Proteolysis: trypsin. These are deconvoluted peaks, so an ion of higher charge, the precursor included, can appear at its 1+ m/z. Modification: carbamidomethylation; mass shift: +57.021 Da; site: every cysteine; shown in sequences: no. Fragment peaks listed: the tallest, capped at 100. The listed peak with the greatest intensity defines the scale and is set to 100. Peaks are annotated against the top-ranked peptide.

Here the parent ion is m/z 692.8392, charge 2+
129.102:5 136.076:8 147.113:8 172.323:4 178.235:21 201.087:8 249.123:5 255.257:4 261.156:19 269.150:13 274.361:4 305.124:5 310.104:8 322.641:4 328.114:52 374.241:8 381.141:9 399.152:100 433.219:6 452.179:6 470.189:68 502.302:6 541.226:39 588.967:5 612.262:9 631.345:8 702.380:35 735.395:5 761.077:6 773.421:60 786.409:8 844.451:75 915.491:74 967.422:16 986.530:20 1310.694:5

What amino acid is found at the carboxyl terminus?
K, that is, lysine.

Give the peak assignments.
147.113 (y1) | 261.156 (y2) | 374.241 (y3) | 502.302 (y4) | 631.345 (y5) | 702.380 (y6) | 773.421 (y7) | 844.451 (y8) | 915.491 (y9) | 986.530 (y10) | 328.114 (b3) | 399.152 (b4) | 470.189 (b5) | 541.226 (b6) | 612.262 (b7) | 129.102 (y1-H2O) | 310.104 (b3-H2O) | 381.141 (b4-H2O) | 452.179 (b5-H2O) | 201.087 (internal-EA)

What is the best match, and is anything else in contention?
(-17.03)-QSEAAAAAAEQLNK, 0.99